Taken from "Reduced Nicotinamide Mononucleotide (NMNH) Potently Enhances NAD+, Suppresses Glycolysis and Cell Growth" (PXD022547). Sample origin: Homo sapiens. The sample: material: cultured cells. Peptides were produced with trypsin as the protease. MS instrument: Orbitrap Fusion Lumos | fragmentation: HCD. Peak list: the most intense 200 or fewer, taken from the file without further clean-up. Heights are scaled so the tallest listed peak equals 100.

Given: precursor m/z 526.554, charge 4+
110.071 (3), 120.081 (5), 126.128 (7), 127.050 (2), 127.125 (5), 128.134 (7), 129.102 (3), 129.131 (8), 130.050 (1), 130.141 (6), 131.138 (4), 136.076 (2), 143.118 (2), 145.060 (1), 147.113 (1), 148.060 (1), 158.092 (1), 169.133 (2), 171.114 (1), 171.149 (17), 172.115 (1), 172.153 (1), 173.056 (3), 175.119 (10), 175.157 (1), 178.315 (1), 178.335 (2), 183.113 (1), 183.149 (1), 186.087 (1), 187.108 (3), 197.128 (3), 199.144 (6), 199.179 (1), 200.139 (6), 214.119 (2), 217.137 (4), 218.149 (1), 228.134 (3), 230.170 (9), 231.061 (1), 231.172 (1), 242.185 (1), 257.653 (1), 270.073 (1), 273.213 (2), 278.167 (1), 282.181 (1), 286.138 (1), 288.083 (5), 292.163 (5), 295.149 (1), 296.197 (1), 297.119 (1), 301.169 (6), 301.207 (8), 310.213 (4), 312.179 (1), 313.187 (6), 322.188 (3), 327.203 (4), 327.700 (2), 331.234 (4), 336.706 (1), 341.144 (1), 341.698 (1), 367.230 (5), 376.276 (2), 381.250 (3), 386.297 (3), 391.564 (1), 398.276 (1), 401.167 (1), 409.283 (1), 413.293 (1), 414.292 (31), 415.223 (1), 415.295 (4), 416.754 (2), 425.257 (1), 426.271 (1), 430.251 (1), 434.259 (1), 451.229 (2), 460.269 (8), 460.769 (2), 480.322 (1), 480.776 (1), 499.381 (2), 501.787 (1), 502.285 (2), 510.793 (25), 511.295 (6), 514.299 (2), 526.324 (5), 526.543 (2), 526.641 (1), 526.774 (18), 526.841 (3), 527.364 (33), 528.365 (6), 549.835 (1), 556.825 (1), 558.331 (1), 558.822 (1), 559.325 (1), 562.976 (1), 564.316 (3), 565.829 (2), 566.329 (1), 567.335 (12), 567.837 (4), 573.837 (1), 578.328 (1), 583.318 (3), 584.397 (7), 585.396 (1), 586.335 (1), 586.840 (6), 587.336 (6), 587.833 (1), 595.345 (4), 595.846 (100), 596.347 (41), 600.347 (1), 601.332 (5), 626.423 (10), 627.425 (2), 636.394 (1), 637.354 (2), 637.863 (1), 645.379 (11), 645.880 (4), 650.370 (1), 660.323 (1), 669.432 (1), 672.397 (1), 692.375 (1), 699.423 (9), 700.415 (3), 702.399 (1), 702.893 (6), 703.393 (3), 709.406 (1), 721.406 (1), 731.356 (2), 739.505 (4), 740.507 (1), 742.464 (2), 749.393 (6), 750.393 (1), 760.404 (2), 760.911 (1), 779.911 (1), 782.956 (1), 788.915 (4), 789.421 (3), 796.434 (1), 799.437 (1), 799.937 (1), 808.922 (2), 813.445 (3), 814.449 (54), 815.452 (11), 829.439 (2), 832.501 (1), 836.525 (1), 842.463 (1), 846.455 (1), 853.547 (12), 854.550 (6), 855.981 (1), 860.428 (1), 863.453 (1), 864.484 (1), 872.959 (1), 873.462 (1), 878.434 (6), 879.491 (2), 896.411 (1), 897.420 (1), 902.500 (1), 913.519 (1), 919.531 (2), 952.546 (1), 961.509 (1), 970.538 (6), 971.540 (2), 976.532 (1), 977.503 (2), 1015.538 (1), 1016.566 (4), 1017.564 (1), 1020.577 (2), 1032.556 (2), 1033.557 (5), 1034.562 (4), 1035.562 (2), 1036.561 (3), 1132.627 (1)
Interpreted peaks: 175.119 -> y1; 312.179 -> y2; 669.432 -> y3; 832.501 -> y4; 416.754 -> y4++; 919.531 -> y5; 460.269 -> y5++; 1020.577 -> y6; 510.793 -> y6++; 567.335 -> y7++; 595.846 -> y8++; 645.379 -> y9++; 702.893 -> y10++; 760.404 -> y11++; 788.915 -> y12++; 301.207 -> b1; 414.292 -> b2; 584.397 -> b4; 699.423 -> b5; 814.449 -> b6; 913.519 -> b7; 970.538 -> b8; 158.092 -> y1-NH3; 295.149 -> y2-NH3; 902.500 -> y5-NH3; 501.787 -> y6-H2O++; 558.331 -> y7-H2O++; 558.822 -> y7-NH3++; 586.840 -> y8-H2O++; 587.336 -> y8-NH3++; 779.911 -> y12-H2O++; 796.434 -> b6-H2O; 273.213 -> a1; 386.297 -> a2; 499.381 -> a3; 143.118 -> int. IG-CO; 145.060 -> int. GD-CO; 171.114 -> int. IG; 173.056 -> int. GD; 231.061 -> int. DD; 286.138 -> int. IGD; 288.083 -> int. GDD; 401.167 -> int. IGDD; 709.406 -> int. TSYK[+229.1629]; 110.071 -> imm H; 136.076 -> imm Y; 230.170 -> cleaved tag; 126.128 -> reporter; 127.125 -> reporter; 128.134 -> reporter; 129.131 -> reporter; 130.141 -> reporter; 131.138 -> reporter; 231.172 -> cleaved tag 13C; 415.295 -> b2 13C; 460.769 -> y5++ 13C; 502.285 -> y6-H2O++ 13C; 511.295 -> y6++ 13C; 559.325 -> y7-NH3++ 13C; 567.837 -> y7++ 13C; 585.396 -> b4 13C; 587.833 -> y8-NH3++ 13C; 596.347 -> y8++ 13C; 645.880 -> y9++ 13C; 703.393 -> y10++ 13C; 760.911 -> y11++ 13C; 789.421 -> y12++ 13C; 815.452 -> b6 13C; 971.540 -> b8 13C
Best candidate: [+229.1629]-ALIGDDVGLTSYK[+229.1629]HR
Probability: 99%
Calculated mass: 2102.1890 Da
Share of listed intensity explained: 58%
Cleavages seen: 14 of 14
Protein match: Nuclear cap-binding protein subunit 3 (NCBP3, Q53F19)
Protein positions: 317-331
Apparently also in the isolation window: [+229.1629]-HFSVEGQLEFR, charge 3, m/z 526.61; its peaks: 322.188 -> y2; 451.229 -> y3; 514.299 -> b2; 564.316 -> y4; 601.332 -> b3; 692.375 -> y5; 749.393 -> y6; 829.439 -> b5; 878.434 -> y7; 977.503 -> y8